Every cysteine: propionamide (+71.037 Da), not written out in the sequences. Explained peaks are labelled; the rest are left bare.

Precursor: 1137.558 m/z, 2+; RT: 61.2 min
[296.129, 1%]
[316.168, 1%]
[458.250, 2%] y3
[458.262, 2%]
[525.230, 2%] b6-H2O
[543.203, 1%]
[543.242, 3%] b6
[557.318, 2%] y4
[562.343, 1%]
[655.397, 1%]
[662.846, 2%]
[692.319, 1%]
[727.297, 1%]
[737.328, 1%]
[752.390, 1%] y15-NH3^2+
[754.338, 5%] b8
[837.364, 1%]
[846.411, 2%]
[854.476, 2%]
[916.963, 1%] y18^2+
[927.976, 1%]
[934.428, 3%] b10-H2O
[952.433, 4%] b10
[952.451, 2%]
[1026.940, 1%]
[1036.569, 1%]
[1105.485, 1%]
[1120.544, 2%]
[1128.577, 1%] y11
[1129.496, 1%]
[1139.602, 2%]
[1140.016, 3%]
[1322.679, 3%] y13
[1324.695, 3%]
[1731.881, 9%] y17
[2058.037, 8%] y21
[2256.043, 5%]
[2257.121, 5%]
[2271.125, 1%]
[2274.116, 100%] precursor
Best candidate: ESPAGTPNPTPPSSPSVGGVPWR - very likely, 90%
Formula: C100H152N28O33
Monoisotopic mass: 2273.1077 Da
Matched intensity: 76%
Backbone bonds with an ion: 8 of 22
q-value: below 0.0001
Protein: Serine/threonine-protein kinase BRSK2 (BRSK2, Q8IWQ3)
Protein positions: 454-476
Precursor neutral mass: 2273.101 Da
Residues whose order the peaks leave open: E1-S2, P3-G5, P7-N8, P9-T10, S13-G19, P21-R23

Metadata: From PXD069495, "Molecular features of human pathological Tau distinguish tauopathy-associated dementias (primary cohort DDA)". The sample derives from Homo sapiens. Recorded for this sample: material: cerebral cortex; clinical group: chronic traumatic encephalopathy; extract: sarkosyl-insoluble fraction. The proteins were cleaved with trypsin. Spectrometer: timsTOF Pro.